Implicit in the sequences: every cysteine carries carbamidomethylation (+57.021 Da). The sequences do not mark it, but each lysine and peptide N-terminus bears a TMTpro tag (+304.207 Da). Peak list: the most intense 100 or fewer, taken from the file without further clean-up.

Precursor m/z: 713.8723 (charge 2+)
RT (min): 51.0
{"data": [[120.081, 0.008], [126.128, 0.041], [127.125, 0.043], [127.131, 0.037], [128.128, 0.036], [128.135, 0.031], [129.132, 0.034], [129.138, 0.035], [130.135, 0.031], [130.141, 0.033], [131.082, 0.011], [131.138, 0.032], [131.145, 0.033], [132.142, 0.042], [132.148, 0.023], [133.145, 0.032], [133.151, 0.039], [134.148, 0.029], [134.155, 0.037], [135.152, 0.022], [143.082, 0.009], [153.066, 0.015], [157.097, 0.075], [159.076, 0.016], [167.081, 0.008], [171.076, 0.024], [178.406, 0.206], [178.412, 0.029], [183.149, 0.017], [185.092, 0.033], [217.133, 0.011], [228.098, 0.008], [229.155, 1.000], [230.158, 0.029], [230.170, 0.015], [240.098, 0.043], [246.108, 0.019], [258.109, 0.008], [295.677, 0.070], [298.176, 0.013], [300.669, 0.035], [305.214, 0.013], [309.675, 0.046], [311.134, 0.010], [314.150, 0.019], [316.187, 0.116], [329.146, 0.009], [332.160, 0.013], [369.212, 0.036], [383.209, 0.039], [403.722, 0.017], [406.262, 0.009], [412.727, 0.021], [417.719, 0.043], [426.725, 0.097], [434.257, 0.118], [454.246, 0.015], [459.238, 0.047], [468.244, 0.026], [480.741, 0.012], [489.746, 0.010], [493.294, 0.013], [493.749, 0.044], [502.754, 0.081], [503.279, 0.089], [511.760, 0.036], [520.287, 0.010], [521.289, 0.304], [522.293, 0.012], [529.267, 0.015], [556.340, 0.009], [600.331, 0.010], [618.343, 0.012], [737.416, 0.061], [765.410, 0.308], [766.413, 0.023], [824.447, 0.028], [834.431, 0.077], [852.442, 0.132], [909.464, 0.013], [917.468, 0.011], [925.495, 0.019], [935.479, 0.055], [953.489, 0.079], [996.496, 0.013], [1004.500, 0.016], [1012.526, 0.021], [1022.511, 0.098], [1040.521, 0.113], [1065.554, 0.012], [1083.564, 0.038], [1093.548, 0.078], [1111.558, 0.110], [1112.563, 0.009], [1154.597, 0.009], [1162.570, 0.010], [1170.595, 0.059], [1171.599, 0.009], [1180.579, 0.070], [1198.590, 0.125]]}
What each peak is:
m/z 229.155: y2
m/z 316.187: y3
m/z 434.257: b1
m/z 521.289: b2
m/z 618.343: b3
m/z 765.410: b4
m/z 852.442: b5
m/z 953.489: b6
m/z 1040.521: b7
m/z 1111.558: b8
m/z 1198.590: b9
m/z 298.176: y3-H2O
m/z 369.212: y4-H2O
m/z 503.279: b2-H2O
m/z 600.331: b3-H2O
m/z 834.431: b5-H2O
m/z 935.479: b6-H2O
m/z 1022.511: b7-H2O
m/z 1093.548: b8-H2O
m/z 1180.579: b9-H2O
m/z 406.262: a1
m/z 493.294: a2
m/z 737.416: a4
m/z 824.447: a5
m/z 925.495: a6
m/z 1012.526: a7
m/z 1083.564: a8
m/z 1170.595: a9
m/z 131.082: internal SA-CO
m/z 157.097: internal SP-CO
m/z 159.076: internal SA
m/z 167.081: internal SP-H2O
m/z 185.092: internal SP
m/z 228.098: internal SAS-H2O
m/z 246.108: internal SAS
m/z 314.150: internal SPF-H2O
m/z 332.160: internal SPF
m/z 120.081: imm F
m/z 305.214: cleaved tag
m/z 126.128: reporter ion
m/z 127.125: reporter ion
m/z 127.131: reporter ion
m/z 128.128: reporter ion
m/z 128.135: reporter ion
m/z 129.132: reporter ion
m/z 129.138: reporter ion
m/z 130.135: reporter ion
m/z 130.141: reporter ion
m/z 131.138: reporter ion
m/z 131.145: reporter ion
m/z 132.142: reporter ion
m/z 132.148: reporter ion
m/z 133.145: reporter ion
m/z 133.151: reporter ion
m/z 134.148: reporter ion
m/z 134.155: reporter ion
m/z 135.152: reporter ion
m/z 230.158: y2 iso1
m/z 522.293: b2 iso1
m/z 766.413: b4 iso1
m/z 1112.563: b8 iso1
m/z 1171.599: a9 iso1
Sequences that fit:
1) ESPFSTSASPL	firm
Mods: only the fixed ones
Molecular formula: C57[13C]7H100N12[15N]2O22
Calculated monoisotopic mass: 1425.7312 Da
Precursor mass error: -0.8 ppm
Cleavage: one end was not made by the enzyme
Residues the ladder does not order: P10-L11

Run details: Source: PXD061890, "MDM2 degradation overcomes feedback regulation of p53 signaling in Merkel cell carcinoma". The specimen is from Homo sapiens. Protease used: trypsin. Spectra were recorded on Orbitrap Fusion Lumos using HCD fragmentation.